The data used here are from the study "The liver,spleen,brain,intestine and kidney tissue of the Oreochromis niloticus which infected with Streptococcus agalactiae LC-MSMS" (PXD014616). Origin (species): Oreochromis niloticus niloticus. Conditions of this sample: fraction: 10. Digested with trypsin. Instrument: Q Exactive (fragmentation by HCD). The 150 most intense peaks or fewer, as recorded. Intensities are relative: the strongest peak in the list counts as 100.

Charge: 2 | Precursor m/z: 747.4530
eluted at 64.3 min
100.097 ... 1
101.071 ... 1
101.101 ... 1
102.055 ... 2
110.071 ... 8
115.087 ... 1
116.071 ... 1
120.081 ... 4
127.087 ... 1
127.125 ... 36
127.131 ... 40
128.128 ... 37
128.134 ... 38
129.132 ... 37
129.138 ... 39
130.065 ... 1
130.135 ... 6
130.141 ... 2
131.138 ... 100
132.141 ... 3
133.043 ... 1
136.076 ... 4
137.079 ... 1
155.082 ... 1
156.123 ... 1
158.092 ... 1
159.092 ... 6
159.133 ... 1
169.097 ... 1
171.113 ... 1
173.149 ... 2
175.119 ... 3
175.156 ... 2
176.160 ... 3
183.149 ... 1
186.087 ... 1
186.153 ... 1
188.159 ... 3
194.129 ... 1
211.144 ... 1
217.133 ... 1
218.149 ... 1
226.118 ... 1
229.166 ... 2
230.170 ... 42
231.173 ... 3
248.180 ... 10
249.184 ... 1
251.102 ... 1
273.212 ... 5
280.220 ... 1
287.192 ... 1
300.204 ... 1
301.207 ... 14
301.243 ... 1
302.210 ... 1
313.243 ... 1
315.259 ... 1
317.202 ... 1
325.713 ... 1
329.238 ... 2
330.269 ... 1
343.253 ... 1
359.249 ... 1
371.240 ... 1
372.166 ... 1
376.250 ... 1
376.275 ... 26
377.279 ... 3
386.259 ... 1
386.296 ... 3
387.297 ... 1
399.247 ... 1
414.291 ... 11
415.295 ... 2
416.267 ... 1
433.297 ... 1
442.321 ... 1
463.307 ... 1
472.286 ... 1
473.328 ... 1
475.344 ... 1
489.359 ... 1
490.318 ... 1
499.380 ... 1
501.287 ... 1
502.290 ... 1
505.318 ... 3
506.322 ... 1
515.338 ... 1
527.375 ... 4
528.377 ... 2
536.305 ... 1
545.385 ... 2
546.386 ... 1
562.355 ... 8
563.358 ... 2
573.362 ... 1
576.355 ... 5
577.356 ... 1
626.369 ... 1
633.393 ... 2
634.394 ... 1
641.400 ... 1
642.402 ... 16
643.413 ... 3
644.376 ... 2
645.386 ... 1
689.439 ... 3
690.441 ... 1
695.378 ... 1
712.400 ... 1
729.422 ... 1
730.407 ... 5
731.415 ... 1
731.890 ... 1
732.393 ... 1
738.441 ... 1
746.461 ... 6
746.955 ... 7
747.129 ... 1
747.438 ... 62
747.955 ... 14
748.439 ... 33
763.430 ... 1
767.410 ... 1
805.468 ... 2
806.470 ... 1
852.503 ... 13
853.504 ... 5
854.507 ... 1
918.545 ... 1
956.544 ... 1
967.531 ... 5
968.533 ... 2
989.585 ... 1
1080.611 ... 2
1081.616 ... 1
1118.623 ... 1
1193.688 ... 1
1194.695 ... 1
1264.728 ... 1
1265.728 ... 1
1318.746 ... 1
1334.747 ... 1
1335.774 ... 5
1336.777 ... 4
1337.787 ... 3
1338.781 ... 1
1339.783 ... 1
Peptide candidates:
1. [+229.1629]-AILN[+0.9840]YLAEK[+229.1629]	60%
2. [+229.1629]-AILN[+0.9840]YIAEK[+229.1629]	40%
These differ only by I and L, which have the same mass.
Neutral mass: 1492.891 Da
Fragment ions, assuming the first: 102.055 (Imm-E), 127.125 (tag reporter), 127.131 (tag reporter), 128.128 (tag reporter), 128.134 (tag reporter), 129.132 (tag reporter), 129.138 (tag reporter), 130.135 (tag reporter), 130.141 (tag reporter), 131.138 (tag reporter), 132.141 (tag reporter isotope), 136.076 (Imm-Y), 137.079 (Imm-Y isotope), 230.170 (whole tag), 231.173 (whole tag isotope), 273.212 (a1+), 301.207 (b1+), 302.210 (b1+ isotope), 359.249 (y1-NH3+), 376.275 (y1+), 377.279 (y1+ isotope), 386.296 (a2+), 387.297 (a2+ isotope), 414.291 (b2+), 415.295 (b2+ isotope), 499.380 (a3+), 505.318 (y2+), 506.322 (y2+ isotope), 527.375 (b3+), 528.377 (b3+ isotope), 576.355 (y3+), 577.356 (y3+ isotope), 642.402 (b4+), 689.439 (y4+), 690.441 (y4+ isotope), 738.441 (prec-H2O++), 805.468 (b5+), 806.470 (b5+ isotope), 852.503 (y5+), 853.504 (y5+ isotope), 854.507 (y5+ 2nd isotope), 918.545 (b6+), 967.531 (y6+), 968.533 (y6+ isotope), 989.585 (b7+), 1080.611 (y7+), 1081.616 (y7+ isotope), 1118.623 (b8+), 1193.688 (y8+), 1194.695 (y8+ isotope)